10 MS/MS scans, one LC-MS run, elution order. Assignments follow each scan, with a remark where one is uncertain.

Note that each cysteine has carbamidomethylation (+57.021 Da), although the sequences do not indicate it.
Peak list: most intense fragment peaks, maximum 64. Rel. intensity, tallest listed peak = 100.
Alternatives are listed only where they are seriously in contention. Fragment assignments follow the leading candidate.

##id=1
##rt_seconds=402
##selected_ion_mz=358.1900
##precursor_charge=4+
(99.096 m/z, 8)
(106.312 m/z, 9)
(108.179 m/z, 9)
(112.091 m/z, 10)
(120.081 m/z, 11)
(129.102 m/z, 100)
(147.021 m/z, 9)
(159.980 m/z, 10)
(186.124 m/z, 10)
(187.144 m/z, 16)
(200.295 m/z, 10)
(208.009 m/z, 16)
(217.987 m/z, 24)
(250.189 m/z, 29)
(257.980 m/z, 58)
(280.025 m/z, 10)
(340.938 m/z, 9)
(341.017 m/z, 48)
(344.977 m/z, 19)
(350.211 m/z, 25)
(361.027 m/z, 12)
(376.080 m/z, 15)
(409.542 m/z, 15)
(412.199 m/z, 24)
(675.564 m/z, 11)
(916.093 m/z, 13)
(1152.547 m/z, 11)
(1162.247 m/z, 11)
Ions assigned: -
Candidate sequences: no confident match

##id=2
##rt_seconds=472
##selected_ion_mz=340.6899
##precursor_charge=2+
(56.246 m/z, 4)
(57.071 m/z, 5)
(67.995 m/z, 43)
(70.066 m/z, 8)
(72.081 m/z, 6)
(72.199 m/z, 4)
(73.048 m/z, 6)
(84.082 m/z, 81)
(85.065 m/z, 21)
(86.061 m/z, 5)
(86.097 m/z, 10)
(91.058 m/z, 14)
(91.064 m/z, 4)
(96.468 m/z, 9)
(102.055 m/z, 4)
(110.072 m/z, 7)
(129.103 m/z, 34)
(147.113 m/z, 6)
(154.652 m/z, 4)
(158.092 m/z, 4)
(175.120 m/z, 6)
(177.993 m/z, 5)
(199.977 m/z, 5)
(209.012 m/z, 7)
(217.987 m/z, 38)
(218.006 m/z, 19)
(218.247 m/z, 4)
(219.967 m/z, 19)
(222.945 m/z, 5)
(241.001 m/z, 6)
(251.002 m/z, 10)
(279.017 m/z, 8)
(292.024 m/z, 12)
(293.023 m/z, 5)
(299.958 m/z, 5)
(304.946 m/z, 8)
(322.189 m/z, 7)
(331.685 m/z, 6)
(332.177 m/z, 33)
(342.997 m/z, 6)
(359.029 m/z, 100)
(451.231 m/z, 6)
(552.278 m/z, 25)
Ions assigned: -
Candidate sequences: unknown

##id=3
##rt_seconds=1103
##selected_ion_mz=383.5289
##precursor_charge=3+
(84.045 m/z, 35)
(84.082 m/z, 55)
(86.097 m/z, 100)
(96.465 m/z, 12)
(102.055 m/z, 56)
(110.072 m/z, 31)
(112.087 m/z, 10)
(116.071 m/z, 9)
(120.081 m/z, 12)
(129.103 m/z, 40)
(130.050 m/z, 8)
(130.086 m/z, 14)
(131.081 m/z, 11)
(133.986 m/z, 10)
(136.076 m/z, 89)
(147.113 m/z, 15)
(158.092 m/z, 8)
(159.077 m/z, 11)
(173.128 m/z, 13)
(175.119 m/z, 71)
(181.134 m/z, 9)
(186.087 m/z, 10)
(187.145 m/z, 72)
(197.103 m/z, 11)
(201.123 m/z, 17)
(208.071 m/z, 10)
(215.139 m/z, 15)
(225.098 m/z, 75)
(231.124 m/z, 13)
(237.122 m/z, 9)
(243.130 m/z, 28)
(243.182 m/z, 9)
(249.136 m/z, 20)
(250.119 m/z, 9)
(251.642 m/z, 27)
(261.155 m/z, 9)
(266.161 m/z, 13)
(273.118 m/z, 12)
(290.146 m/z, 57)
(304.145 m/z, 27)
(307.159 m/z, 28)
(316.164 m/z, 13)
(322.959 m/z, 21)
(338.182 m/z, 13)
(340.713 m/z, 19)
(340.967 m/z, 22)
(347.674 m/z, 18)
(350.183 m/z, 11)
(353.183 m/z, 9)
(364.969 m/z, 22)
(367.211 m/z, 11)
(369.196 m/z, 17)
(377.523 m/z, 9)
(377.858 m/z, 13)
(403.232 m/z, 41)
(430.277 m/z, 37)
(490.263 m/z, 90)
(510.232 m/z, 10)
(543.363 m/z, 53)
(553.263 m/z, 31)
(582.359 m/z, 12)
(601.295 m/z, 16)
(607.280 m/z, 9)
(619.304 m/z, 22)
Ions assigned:
imm. E-18 84.045
imm. K-17 84.082
imm. L/I 86.097
imm. E 102.055
imm. H 110.072
imm. R-17 112.087
imm. Y 136.076
y1-17 158.092
y1 175.119
y4-17^2+ 237.122
b2-17 249.136
b2 266.161
y2-17 273.118
y2 290.146
b3-17 350.183
b3 367.211
parent-18^3+ 377.523
parent-17^3+ 377.858
y3 403.232
y4 490.263
y5-18 601.295
y5 619.304
Candidate sequences:
1. KHTYESLDR (very high, 99%)
Matched intensity: 48%
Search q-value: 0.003

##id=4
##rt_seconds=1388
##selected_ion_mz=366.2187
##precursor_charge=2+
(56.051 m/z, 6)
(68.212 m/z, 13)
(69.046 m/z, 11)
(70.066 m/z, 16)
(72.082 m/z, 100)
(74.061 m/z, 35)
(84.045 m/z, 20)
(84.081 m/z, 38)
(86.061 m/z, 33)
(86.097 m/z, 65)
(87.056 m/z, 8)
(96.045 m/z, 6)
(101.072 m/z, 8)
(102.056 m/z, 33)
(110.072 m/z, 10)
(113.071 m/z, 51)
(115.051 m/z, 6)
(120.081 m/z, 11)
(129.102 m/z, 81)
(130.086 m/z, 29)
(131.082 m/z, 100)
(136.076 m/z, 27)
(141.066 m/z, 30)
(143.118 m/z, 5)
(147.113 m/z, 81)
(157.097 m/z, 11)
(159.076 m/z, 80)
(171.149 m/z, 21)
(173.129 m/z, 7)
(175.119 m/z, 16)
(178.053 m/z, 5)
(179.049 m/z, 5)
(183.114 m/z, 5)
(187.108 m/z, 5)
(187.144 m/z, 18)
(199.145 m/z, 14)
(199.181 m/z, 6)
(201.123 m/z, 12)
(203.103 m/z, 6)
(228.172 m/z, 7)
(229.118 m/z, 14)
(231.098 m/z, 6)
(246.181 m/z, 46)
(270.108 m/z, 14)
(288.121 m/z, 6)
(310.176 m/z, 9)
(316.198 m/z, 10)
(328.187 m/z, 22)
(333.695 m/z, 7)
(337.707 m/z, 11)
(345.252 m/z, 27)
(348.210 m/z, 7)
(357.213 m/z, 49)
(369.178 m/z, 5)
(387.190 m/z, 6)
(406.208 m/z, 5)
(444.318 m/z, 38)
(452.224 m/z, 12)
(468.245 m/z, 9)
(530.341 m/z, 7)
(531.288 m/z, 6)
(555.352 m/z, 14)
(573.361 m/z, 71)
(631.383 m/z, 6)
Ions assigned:
imm. V 72.082
imm. E-18 84.045
imm. K-17 84.081
imm. E 102.056
y1-18 129.102
y1-17 130.086
a2 131.082
b2-18 141.066
y1 147.113
b2 159.076
internal VV-28 171.149
internal VV 199.145
internal EV-28 201.123
y2-18 228.172
internal EV 229.118
y2 246.181
b3-18 270.108
b3 288.121
internal EVV-18 310.176
internal EVV 328.187
y3 345.252
parent-18^2+ 357.213
b4-18 369.178
b4 387.190
y4 444.318
b5-18 468.245
y5-18 555.352
y5 573.361
Candidate sequences:
1. ASEVVVK (high, 85%)
Matched intensity: 67%
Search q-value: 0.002
From protein: Uncharacterized protein (WBGene00283761, A0A2A6BIZ4)
Position in protein: 63-69
Protein's organism: Pristionchus pacificus

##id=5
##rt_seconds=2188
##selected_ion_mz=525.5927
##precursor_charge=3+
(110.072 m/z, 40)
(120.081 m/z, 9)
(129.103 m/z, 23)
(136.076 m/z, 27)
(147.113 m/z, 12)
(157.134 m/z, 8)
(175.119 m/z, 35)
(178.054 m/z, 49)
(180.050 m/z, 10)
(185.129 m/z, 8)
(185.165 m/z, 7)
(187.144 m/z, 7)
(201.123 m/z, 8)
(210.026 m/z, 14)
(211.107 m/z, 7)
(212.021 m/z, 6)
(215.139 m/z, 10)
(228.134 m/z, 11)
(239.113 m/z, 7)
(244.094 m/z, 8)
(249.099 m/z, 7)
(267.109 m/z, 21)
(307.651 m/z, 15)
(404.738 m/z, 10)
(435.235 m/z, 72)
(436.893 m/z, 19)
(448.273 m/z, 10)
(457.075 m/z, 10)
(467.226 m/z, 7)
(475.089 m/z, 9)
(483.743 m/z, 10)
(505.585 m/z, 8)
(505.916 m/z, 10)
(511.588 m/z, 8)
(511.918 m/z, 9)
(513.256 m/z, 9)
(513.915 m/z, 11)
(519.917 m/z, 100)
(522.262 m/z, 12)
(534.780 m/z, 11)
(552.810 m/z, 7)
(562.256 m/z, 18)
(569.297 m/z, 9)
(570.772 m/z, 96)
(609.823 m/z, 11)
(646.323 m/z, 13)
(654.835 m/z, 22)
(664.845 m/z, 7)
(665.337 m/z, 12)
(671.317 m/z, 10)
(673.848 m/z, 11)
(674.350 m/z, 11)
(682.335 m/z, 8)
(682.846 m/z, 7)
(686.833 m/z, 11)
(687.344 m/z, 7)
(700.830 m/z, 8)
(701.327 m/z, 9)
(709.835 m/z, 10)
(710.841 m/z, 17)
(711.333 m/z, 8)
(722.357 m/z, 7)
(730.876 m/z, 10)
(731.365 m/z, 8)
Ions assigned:
imm. H 110.072
imm. Y 136.076
y1 175.119
a2 239.113
b2-18 249.099
b2 267.109
y3 435.235
y9^3+ 436.893
y7^2+ 483.743
b7^2+ 513.256
parent-17^3+ 519.917
b8-17^2+ 562.256
b8^2+ 570.772
y9-17^2+ 646.323
y9^2+ 654.835
b10^2+ 700.830
b10^2+ iso1 701.327
y10-17^2+ 710.841
Candidate sequences:
1. HEWRPYRDPYR (moderate, 65%)

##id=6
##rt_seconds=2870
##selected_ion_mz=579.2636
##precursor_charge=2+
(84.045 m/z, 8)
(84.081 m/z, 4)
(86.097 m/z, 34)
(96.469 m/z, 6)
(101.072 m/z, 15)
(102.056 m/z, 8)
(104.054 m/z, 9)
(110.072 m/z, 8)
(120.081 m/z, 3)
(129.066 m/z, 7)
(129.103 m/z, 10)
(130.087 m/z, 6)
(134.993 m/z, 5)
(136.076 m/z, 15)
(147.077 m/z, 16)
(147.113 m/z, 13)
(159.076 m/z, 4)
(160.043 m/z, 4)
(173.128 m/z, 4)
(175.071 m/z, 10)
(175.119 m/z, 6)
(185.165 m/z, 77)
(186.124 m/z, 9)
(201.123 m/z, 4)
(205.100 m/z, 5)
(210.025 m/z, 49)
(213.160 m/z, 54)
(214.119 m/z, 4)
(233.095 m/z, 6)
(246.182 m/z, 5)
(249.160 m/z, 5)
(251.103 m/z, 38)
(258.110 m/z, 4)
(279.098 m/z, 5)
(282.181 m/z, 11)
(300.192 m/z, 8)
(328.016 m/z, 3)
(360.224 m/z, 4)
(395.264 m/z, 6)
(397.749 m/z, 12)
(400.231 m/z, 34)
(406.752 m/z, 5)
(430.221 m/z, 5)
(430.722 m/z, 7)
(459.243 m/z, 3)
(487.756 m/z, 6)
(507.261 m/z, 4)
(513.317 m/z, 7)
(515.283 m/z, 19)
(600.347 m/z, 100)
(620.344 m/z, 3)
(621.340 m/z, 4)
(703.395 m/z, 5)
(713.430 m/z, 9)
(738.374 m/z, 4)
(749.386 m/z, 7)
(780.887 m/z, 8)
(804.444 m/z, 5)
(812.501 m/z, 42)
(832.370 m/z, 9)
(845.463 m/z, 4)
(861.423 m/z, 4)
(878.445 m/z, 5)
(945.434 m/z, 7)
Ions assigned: -
Candidate sequences: none found

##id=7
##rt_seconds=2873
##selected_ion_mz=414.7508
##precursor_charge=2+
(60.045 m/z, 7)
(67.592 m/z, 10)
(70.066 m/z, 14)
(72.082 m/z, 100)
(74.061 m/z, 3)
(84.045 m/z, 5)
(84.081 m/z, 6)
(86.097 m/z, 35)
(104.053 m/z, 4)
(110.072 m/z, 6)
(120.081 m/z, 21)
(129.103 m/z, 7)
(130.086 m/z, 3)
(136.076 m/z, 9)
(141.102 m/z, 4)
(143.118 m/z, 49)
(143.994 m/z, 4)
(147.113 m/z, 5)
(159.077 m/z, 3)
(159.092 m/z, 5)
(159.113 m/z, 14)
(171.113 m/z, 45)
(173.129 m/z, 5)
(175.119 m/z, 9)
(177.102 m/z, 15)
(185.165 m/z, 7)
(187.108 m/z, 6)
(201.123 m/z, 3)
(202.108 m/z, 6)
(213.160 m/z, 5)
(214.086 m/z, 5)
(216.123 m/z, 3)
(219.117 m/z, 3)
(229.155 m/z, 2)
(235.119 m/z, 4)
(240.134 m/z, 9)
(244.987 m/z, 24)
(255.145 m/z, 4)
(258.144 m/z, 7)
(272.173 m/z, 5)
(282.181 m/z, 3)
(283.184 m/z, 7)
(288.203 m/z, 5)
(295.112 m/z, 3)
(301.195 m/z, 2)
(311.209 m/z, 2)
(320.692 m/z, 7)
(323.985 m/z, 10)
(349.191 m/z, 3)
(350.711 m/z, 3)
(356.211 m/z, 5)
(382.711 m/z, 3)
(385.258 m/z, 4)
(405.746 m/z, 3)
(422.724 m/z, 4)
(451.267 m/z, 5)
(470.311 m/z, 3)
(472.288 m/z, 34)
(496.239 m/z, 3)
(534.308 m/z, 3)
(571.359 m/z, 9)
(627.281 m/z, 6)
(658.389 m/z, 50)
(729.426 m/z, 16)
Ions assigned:
a1 60.045
imm. P 70.066
imm. V 72.082
imm. L/I 86.097
b2 159.077
y1 175.119
b3-18 240.134
b3 258.144
y2 288.203
y3 385.258
parent-18^2+ 405.746
y4 472.288
y5 571.359
Candidate sequences:
1. SAVVSPIR (moderate, 70%)

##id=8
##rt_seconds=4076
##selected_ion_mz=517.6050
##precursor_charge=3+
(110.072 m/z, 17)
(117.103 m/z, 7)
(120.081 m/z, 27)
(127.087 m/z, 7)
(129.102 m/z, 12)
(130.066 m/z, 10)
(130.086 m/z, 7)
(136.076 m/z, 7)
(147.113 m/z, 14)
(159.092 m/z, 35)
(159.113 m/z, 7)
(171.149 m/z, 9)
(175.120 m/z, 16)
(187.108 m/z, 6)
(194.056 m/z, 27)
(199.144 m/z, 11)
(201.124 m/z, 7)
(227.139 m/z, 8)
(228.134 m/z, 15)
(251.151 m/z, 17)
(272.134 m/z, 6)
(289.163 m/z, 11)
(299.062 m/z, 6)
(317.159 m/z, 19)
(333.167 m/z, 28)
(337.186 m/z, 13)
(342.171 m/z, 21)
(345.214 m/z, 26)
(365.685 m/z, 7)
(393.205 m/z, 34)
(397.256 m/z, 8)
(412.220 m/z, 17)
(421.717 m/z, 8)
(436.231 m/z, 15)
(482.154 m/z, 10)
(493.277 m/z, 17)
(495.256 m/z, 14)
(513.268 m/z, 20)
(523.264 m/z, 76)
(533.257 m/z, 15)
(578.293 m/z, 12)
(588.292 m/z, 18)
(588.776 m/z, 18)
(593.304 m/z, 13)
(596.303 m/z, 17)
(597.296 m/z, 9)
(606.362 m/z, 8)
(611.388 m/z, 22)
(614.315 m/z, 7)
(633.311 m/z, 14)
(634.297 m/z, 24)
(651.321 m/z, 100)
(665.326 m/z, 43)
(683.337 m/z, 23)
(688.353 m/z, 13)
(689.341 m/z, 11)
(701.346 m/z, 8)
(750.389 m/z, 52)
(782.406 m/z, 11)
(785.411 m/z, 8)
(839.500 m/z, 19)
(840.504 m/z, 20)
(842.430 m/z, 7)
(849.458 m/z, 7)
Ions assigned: -
Candidate sequences: unassigned

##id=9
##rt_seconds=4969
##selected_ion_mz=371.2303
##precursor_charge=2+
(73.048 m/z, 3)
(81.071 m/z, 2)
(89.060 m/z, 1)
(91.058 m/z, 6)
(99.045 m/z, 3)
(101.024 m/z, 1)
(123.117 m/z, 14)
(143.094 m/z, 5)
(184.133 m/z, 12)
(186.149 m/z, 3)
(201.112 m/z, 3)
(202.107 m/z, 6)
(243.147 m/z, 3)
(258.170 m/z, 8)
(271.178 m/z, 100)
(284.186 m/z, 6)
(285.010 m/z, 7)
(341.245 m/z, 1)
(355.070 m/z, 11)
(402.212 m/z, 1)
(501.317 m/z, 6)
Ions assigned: -
Candidate sequences: no peptide assigned

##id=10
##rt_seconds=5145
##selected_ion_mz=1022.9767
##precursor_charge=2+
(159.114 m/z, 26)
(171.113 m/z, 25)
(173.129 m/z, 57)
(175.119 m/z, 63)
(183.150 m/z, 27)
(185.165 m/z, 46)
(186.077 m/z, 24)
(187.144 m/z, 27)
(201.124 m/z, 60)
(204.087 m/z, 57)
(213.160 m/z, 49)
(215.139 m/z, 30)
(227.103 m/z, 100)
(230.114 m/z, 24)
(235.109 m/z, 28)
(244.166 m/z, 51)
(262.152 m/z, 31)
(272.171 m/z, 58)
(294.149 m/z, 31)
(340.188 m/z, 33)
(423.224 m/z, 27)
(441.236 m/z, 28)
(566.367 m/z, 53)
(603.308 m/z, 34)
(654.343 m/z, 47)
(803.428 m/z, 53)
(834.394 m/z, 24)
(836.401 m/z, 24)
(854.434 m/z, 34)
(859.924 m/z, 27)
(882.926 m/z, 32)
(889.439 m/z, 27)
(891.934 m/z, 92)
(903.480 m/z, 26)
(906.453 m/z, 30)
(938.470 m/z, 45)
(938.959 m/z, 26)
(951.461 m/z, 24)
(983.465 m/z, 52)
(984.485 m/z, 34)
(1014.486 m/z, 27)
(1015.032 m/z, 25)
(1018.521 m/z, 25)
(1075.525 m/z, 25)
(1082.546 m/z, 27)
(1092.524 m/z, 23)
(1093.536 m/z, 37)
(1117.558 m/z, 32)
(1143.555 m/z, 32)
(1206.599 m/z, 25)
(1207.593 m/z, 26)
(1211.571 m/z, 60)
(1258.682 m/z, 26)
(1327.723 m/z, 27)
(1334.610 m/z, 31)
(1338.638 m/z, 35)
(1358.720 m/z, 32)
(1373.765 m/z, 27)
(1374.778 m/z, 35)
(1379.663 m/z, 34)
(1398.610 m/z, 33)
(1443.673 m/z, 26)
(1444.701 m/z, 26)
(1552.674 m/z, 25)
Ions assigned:
a2 235.109
y2 294.149
y15-18^2+ 834.394
y8 854.434
y16-18^2+ 882.926
y16^2+ 891.934
y9 983.465
y10 1082.546
y11 1211.571
y13 1443.673
Candidate sequences:
1. DFPELTMEVEGTTTSIM(ox)K (high, 90%)
Matched intensity: 18%
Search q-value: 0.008
From protein: H(+)-transporting two-sector ATPase (WBGene00113083, A0A2A6B2L3)
Position in protein: 286-303
Protein's organism: Pristionchus pacificus

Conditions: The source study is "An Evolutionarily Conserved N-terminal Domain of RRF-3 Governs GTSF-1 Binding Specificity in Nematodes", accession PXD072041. The study covers Caenorhabditis briggsae and Pristionchus pacificus. Gravid adult lysate immunoprecipitation; short SDS-PAGE run, in-gel trypsin digestion, StageTip desalting; nano-LC C18 94 min gradient on Q Exactive Plus, top 10 data-dependent acquisition, label-free quantification with MaxQuant. The sample: material: whole animals (gravid adults); genotype: wild type; treatment: IgG control (rabbit IgG); time: adult; extract: immunoprecipitation. The sample was digested using trypsin. Mass spectrometer: Q Exactive Plus. Fragmentation method: HCD.